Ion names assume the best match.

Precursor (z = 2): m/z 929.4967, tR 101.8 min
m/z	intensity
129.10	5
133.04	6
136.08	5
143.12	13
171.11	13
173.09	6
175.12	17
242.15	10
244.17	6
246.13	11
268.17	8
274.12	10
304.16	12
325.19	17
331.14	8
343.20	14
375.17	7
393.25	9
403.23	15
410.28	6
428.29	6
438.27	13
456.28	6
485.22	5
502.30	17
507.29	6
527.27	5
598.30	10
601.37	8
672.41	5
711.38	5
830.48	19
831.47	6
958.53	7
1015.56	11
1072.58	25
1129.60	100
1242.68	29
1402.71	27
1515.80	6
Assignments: {"immonium C(cam)": 133.04, "a2": 143.12, "b2": 171.11, "int AT": 173.09, "y1": 175.12, "b3": 242.15, "int LC(cam)-CO": 246.13, "int LC(cam)": 274.12, "y2": 304.16, "b4-H2O": 325.19, "int C(cam)IG": 331.14, "b4": 343.20, "int TLC(cam)": 375.17, "y3": 403.23, "a5": 428.29, "b5-H2O": 438.27, "b5": 456.28, "y4": 502.30, "b6-H2O": 598.30, "y5": 601.37, "y6": 672.41, "b7-H2O": 711.38, "y8": 830.48, "y9": 958.53, "y10": 1015.56, "y11": 1072.58, "y12": 1129.60, "y13": 1242.68, "y14": 1402.71, "y15": 1515.80}
Assignment: GLATLC(cam)IGGGQGTAVVVER, 0.99
Calculated monoisotopic mass: 1856.9778 Da | Bonds covered: 16 of 18 | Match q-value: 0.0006 | Precursor neutral mass: 1856.979 Da

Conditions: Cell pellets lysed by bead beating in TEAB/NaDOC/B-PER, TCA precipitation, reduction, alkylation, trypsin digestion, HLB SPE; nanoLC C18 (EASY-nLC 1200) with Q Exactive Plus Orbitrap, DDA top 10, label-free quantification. Sample details: organism: Clostridium kluyveri-dominated enrichment culture; material: cell pellet; medium: mineral medium. Enzyme: trypsin. MS/MS fragmentation: HCD.